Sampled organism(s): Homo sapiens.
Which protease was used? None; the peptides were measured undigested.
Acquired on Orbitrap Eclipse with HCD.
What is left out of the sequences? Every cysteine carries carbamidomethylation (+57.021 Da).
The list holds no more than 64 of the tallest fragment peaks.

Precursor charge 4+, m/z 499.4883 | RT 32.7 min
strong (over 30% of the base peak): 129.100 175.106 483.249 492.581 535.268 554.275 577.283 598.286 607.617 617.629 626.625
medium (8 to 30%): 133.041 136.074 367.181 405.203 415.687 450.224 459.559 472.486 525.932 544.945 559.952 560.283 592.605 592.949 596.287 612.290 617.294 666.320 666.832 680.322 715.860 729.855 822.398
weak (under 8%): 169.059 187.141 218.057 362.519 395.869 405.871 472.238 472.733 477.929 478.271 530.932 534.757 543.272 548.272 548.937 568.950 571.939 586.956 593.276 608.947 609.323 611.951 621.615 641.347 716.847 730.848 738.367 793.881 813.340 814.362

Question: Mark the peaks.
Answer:
175.106	y2
415.687	b6++
543.272	b8++
362.519	b8+++
405.203	b9+++
459.559	b10+++
738.367	b11++
492.581	b11+++
535.268	b12+++
554.275	b13+++
607.617	b14+++
626.625	b15+++
813.340	b6-NH3
534.757	b8-NH3++
680.322	b10-NH3++
729.855	b11-NH3++
793.881	b12-NH3++
822.398	b13-NH3++
218.057	int GC
136.074	imm(Y)

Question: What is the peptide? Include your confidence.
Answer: RCQNRDVRQYVQGCGV
ID confidence: secure